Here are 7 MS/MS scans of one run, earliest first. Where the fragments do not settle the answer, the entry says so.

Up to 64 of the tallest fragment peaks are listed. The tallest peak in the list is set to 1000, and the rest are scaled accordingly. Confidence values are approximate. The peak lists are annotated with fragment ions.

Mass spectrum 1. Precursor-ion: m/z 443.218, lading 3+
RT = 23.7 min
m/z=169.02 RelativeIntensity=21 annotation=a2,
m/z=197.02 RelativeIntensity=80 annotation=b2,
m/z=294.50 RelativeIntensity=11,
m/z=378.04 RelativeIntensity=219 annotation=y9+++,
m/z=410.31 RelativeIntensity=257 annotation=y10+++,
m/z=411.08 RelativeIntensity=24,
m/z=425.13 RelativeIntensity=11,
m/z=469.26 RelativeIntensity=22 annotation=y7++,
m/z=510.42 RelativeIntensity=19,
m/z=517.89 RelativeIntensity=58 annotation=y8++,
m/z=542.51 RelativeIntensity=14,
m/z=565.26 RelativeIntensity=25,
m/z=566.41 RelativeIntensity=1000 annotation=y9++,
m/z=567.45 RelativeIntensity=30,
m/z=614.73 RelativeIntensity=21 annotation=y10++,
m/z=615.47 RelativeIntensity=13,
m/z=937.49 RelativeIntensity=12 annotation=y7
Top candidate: VPPPPPC(pam)C(cam)HPR (confidence 35%)

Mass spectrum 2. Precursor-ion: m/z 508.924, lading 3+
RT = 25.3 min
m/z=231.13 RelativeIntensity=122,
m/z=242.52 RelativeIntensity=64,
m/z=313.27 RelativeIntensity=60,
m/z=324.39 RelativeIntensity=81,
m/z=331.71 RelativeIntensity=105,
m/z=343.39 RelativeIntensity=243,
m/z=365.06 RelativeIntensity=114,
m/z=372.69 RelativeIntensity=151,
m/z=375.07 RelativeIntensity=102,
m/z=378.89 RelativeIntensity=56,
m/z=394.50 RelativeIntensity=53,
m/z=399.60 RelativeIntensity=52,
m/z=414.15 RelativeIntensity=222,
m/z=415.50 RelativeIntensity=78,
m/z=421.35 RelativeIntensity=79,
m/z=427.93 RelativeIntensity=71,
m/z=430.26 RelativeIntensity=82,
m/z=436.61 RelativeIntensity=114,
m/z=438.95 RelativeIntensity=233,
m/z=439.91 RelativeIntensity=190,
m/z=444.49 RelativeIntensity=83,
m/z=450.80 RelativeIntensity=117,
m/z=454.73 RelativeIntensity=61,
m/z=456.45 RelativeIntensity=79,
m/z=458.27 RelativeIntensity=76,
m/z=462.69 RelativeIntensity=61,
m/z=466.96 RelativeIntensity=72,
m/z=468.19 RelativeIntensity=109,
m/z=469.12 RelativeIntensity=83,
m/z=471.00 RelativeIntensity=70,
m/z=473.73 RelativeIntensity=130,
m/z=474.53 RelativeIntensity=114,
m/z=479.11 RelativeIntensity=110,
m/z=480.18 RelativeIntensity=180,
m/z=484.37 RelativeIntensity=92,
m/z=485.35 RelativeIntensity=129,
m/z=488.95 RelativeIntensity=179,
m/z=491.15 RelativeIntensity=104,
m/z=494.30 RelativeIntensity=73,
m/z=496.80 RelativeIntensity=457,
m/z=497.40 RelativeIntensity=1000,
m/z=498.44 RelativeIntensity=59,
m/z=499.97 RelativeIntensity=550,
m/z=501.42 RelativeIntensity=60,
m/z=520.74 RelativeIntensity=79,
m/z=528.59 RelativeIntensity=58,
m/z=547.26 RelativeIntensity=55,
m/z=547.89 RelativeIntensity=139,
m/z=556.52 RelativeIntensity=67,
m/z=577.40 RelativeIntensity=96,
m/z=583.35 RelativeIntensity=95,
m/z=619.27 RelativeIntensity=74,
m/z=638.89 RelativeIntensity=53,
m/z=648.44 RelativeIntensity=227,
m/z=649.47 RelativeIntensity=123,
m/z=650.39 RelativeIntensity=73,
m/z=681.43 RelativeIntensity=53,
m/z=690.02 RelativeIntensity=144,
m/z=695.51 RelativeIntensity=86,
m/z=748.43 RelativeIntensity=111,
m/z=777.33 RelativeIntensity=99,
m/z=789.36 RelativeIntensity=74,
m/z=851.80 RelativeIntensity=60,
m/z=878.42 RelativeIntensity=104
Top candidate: unknown

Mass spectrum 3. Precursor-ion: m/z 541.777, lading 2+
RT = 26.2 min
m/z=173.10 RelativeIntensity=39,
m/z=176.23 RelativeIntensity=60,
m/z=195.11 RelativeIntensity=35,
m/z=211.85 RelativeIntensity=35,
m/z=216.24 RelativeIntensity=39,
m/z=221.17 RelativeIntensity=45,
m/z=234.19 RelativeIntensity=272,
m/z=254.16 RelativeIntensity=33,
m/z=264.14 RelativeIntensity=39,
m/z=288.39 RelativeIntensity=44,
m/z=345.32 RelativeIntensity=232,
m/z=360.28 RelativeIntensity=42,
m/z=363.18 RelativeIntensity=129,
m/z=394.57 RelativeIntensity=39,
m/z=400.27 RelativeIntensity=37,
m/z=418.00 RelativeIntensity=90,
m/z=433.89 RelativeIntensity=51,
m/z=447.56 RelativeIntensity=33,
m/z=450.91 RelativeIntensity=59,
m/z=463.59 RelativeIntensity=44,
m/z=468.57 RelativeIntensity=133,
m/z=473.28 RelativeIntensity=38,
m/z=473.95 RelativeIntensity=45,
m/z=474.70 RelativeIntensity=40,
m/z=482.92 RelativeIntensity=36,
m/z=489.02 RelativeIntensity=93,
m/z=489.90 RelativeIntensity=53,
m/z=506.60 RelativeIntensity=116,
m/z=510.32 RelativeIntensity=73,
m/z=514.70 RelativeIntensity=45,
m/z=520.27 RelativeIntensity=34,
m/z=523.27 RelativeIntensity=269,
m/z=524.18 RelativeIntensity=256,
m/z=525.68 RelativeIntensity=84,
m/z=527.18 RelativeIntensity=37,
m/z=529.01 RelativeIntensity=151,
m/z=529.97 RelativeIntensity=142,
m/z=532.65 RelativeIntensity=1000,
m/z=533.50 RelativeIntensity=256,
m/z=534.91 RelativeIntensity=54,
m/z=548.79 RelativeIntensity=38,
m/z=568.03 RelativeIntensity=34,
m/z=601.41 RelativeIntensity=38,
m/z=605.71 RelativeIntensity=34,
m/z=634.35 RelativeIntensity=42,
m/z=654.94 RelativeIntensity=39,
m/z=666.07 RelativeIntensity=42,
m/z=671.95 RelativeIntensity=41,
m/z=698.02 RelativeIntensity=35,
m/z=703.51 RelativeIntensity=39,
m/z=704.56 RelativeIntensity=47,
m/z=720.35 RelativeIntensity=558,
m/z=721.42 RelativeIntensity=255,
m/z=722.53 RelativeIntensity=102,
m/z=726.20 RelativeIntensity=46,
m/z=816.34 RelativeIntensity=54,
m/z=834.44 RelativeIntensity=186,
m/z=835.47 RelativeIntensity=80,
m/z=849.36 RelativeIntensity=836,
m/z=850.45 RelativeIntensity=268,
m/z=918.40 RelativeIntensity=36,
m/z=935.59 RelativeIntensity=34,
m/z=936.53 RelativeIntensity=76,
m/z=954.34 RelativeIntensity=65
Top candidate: not identified

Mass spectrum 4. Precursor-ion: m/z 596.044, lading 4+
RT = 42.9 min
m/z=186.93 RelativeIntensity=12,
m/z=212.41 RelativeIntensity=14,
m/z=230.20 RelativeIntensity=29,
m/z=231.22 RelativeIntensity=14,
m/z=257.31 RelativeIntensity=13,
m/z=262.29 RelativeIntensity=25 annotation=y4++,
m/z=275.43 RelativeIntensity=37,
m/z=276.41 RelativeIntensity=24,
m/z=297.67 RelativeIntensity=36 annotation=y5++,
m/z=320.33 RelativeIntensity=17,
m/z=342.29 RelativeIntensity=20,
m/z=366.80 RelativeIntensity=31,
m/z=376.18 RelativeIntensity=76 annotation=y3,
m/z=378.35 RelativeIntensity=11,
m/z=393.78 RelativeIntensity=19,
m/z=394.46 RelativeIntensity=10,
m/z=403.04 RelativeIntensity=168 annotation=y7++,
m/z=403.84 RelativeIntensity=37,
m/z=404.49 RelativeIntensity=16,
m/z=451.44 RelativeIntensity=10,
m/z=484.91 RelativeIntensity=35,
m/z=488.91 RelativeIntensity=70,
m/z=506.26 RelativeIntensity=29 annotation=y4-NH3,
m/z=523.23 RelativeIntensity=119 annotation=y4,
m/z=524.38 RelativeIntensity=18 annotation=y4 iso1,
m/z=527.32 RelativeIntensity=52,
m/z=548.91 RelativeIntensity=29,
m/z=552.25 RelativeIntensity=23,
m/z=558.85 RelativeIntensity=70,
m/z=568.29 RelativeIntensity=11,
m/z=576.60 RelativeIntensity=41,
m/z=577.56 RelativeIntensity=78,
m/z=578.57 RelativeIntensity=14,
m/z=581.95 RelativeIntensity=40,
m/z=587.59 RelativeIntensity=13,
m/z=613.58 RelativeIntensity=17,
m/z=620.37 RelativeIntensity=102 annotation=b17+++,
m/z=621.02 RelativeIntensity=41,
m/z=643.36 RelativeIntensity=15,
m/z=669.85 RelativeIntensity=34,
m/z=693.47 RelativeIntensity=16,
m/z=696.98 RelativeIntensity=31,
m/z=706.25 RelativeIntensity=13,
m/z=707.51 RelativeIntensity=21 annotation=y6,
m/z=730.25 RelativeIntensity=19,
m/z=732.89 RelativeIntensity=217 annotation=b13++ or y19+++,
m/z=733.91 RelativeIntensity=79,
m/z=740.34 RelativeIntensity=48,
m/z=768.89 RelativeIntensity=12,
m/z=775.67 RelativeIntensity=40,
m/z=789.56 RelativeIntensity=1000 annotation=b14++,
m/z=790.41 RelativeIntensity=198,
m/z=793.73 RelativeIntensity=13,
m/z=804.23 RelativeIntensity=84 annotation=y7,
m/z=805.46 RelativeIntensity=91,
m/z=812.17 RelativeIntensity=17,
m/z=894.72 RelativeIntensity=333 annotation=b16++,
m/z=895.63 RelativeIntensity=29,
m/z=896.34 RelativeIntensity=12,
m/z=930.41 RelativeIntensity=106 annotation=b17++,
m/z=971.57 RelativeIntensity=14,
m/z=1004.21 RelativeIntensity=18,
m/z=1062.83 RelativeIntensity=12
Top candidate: KGE(me)TFSC(cam)M(ox)VGHEALPLAFTQK (confidence 55%); else K(me)GETFSC(cam)M(ox)VGHEALPLAFTQK (confidence 15%); else KGETFSC(cam)M(ox)VGHE(me)ALPLAFTQK (confidence 15%)
The site of the modification is ambiguous.

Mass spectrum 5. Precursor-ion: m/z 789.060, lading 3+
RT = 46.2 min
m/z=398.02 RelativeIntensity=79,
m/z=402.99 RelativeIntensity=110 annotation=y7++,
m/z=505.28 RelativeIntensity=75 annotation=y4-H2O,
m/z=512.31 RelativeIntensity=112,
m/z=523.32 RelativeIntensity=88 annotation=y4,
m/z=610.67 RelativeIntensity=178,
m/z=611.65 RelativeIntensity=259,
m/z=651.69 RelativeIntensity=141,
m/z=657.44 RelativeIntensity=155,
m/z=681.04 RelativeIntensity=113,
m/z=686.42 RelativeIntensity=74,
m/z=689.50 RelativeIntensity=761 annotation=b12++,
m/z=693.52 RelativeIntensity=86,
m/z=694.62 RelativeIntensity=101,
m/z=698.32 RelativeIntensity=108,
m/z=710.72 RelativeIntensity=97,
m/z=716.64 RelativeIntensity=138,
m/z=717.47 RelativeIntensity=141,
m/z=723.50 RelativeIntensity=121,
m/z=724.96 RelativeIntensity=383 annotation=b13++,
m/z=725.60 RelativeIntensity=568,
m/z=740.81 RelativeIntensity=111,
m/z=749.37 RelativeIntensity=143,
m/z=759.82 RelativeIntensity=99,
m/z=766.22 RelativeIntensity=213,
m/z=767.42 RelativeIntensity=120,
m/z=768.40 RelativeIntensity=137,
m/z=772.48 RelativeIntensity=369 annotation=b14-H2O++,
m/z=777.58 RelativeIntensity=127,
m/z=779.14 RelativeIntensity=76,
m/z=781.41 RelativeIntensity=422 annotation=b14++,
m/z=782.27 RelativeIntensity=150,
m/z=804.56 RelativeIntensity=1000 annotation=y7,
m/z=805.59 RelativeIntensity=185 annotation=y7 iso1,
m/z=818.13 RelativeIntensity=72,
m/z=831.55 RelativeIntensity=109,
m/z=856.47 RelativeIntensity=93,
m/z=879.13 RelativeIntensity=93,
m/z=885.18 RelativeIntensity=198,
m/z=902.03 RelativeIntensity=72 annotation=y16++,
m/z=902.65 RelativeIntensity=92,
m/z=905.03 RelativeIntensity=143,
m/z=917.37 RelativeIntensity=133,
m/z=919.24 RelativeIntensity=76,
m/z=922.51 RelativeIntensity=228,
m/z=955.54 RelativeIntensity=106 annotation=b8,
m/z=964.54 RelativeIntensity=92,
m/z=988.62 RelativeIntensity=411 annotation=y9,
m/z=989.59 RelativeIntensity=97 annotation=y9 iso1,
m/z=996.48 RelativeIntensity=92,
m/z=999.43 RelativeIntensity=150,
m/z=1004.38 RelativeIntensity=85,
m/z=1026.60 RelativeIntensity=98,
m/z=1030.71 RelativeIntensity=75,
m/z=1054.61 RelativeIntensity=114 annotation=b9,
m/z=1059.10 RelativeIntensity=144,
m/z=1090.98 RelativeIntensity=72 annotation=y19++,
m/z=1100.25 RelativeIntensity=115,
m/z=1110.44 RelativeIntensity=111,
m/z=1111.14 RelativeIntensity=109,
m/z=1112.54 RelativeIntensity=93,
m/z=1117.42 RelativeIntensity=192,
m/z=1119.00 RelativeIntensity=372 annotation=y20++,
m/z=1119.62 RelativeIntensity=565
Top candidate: KGETFSC(pam)MVGHEALPLAFTQK (confidence 70%)

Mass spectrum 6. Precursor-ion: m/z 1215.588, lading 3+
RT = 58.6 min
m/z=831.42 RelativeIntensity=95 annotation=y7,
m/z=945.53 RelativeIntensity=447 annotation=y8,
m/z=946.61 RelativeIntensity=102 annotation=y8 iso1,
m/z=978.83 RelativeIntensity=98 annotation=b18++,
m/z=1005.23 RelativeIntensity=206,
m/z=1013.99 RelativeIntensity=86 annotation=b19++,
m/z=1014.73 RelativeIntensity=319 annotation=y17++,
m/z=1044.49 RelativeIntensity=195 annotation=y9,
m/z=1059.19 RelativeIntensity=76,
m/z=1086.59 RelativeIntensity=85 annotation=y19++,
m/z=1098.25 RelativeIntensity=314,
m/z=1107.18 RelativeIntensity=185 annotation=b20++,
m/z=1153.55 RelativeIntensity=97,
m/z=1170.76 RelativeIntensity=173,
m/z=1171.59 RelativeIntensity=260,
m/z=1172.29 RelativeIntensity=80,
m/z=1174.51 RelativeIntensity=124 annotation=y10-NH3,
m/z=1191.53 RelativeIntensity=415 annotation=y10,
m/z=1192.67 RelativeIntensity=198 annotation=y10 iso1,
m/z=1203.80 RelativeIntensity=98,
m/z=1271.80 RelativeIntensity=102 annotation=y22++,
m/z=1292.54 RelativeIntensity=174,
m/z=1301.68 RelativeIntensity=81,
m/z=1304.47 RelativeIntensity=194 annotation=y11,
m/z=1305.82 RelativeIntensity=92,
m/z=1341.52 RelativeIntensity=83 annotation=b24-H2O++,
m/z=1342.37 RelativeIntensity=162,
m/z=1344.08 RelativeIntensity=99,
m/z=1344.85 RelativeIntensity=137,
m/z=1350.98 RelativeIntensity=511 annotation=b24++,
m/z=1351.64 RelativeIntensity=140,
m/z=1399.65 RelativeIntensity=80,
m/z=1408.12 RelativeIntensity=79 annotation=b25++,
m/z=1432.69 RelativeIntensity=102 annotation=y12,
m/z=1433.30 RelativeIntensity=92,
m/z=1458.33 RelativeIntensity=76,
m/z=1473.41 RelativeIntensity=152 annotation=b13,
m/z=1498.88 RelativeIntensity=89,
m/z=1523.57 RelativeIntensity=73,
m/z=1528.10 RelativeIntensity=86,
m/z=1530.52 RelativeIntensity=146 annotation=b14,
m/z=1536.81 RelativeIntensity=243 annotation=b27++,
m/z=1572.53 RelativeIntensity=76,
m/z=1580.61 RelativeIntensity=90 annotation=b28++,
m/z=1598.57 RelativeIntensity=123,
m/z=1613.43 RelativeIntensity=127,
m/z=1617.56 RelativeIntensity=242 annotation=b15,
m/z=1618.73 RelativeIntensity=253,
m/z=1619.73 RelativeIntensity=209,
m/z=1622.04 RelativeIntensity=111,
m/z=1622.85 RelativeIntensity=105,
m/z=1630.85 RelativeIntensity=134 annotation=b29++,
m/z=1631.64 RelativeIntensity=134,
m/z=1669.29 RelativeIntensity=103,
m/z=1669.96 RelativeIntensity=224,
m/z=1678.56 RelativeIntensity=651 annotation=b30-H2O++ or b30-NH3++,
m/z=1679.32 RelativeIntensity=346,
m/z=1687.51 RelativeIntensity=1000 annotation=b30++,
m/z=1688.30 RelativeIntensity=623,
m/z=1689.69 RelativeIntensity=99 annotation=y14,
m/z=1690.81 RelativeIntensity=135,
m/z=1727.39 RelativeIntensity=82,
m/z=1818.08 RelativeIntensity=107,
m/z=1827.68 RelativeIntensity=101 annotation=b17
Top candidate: YLC(pam)GAHSDGQLQEGSPIQAWQLFVNEESTIPR (confidence 55%)

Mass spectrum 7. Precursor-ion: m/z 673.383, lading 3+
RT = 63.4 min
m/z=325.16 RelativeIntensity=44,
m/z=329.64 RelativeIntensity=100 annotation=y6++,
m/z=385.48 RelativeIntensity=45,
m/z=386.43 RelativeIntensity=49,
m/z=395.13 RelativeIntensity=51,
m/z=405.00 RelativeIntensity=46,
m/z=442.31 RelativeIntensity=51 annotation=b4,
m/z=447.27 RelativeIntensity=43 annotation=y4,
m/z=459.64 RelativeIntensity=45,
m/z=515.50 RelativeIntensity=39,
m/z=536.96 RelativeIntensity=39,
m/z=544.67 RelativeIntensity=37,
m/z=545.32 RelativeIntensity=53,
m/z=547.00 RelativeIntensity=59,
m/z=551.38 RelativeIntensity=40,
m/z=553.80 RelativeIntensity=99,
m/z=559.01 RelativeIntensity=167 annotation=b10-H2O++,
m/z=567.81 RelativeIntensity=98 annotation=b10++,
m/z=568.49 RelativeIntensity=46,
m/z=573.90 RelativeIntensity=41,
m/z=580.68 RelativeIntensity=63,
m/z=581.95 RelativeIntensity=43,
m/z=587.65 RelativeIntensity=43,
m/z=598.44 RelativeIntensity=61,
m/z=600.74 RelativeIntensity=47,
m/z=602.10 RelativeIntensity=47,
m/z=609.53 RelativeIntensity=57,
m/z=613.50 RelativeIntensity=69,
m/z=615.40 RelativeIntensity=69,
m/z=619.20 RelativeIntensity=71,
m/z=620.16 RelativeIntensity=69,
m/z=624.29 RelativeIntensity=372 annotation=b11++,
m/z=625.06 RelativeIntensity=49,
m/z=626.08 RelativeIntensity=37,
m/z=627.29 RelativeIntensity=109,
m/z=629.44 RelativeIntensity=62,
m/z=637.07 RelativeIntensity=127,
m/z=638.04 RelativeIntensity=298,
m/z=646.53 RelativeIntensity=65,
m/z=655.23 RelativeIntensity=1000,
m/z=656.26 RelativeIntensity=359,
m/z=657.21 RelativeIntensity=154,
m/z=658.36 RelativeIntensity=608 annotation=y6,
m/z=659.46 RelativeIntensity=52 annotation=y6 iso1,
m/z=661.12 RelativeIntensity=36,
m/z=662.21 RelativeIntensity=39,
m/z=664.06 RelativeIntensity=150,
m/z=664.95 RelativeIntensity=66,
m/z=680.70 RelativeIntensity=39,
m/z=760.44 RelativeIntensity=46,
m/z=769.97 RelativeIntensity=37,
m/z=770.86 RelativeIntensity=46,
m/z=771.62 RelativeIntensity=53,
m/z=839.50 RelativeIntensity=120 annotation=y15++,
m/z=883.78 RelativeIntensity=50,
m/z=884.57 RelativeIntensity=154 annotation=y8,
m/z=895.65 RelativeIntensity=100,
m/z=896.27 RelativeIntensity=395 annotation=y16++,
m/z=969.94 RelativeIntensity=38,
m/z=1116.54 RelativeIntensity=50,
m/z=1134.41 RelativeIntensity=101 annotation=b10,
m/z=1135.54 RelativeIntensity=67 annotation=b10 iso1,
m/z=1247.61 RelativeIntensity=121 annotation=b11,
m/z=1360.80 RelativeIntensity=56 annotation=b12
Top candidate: NIITEIIHSILLPNQN(deam)GK (confidence 70%); else NIITEIIHSILLPNQ(deam)NGK (confidence 5%)
The site of the modification is ambiguous.

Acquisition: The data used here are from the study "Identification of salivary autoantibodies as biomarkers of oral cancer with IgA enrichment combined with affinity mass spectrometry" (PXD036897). Sample source (organism): Homo sapiens. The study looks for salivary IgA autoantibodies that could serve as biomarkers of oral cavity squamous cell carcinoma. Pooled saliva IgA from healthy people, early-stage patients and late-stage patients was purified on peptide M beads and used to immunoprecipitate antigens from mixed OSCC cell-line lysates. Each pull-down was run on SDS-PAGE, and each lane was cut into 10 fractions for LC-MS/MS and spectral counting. Recorded for this sample: run type: fraction series; strain: OECM-1 and SCC4 cell lysate (mixed); material: antigens immunoprecipitated with salivary IgA; treatment: pull-down with pooled salivary IgA (peptide M beads); extract: SDS-PAGE in-gel tryptic digest; fraction: gel slice 05. The proteins had been digested by trypsin. Acquisition: CID on LTQ Orbitrap XL. Fragment masses are of low resolution, good to about 0.5 m/z.